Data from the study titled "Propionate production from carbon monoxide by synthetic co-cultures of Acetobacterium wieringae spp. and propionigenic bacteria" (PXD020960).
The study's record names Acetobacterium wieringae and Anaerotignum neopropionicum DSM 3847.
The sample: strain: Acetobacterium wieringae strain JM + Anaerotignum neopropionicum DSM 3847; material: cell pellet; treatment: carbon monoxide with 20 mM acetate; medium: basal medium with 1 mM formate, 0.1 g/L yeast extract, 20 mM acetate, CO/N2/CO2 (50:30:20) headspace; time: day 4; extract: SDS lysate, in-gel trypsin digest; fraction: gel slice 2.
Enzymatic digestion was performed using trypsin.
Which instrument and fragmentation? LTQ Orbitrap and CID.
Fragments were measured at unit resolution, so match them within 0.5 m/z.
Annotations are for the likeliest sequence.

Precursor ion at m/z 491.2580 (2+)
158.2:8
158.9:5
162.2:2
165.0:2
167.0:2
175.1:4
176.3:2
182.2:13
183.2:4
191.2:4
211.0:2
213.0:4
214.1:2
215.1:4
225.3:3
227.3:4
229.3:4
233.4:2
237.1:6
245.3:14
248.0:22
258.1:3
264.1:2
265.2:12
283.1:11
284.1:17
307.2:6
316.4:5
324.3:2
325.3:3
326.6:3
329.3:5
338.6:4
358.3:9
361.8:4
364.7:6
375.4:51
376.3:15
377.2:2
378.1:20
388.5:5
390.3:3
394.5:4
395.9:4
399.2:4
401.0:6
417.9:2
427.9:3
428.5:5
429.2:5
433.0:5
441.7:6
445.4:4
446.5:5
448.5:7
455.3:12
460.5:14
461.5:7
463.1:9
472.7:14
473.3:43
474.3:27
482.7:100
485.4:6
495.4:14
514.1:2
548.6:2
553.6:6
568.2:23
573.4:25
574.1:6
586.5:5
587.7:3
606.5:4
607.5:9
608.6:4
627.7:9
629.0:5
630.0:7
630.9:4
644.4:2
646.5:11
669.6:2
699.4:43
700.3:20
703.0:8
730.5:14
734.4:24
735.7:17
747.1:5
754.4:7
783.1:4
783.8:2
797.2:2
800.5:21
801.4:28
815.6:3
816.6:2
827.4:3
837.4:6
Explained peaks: precursor-H2O²⁺ at 482.7 | b(4) at 473.3 | b(6) at 699.4 | y(6) at 734.4 | b(2) at 248.0 | b(7) at 800.5 | b(6) M+1 at 700.3 | y(1) at 182.2 | b(4)-H2O at 455.3 | y(2)-H2O at 265.2 | y(2) at 283.1 | b(3)-H2O at 358.3 | b(5) at 586.5 | y(5) at 606.5
Match: SC[+57.0215]KPLLTY
Certainty: probable, 95%
Competing matches: none found
Matched intensity: 36% | Observed mass: 980.501 Da | Specificity: one end was not made by the enzyme